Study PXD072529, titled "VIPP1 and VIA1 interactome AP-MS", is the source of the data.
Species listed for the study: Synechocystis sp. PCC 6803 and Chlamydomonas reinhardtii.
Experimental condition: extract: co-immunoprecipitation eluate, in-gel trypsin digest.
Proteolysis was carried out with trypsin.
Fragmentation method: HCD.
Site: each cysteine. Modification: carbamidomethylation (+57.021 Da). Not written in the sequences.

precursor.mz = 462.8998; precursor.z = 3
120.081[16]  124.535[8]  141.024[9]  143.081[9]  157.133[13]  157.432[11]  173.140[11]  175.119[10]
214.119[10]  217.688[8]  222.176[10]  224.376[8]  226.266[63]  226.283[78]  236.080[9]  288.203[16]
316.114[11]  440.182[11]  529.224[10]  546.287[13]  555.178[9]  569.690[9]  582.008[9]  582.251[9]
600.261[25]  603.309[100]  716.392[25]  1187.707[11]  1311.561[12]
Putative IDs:
  AADEAAAALGEELR - 99%
Molecular formula: C57H95N17O23 | Intensity explained: 44%
Peak identities: y5 at 603.309, y6 at 716.392, b7 at 600.261, y2 at 288.203, y4 at 546.287, ADE internal at 316.114, y1 at 175.119, b6 at 529.224, AAA internal at 214.119, b7-18 at 582.251, b2 at 143.081